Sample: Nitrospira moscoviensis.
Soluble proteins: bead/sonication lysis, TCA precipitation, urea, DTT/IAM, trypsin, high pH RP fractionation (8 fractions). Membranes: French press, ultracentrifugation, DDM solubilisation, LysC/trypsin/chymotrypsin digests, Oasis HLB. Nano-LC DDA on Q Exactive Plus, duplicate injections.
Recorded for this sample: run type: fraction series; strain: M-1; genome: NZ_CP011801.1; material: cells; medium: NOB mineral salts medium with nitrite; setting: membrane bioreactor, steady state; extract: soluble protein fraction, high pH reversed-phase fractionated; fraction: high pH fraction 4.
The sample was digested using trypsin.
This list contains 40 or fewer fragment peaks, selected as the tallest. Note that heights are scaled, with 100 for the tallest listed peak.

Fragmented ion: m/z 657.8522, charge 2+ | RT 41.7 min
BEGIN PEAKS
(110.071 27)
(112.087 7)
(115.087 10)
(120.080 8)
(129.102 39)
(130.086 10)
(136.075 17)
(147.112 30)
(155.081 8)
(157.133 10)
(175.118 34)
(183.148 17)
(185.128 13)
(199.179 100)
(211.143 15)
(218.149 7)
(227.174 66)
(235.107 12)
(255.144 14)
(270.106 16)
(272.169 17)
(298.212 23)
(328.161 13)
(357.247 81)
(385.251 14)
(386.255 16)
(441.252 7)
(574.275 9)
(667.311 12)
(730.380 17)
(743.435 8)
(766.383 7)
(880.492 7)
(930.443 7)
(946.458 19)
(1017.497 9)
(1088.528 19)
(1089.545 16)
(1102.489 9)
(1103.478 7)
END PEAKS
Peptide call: ILAASEGC(cam)GVPIK, probability 0.99
Formula: C57H99N15O18S | Monoisotopic mass: 1313.7013 Da | Error: -8.7 ppm | Bonds covered: 6 of 12 | From protein: Putative polysaccharide biosynthesis protein EpsC (epsC, A0A0K2GFY8) | Position in protein: 242-254 | Taxon: Nitrospira moscoviensis | Neutral mass: 1313.690 Da | Order taken from the database: S5-E6, G7-V10, P11-I12
Peak annotations: 199.179 (a2); 357.247 (y3); 227.174 (b2); 129.102 (y1-H2O); 147.112 (y1); 298.212 (b3); 1088.528 (y11); 946.458 (y9); 730.380 (y7); 183.148 (int. PI-CO); 211.143 (int. PI); 185.128 (int. LA); 130.086 (y1-NH3); 157.133 (int. LA-CO); 1017.497 (y10)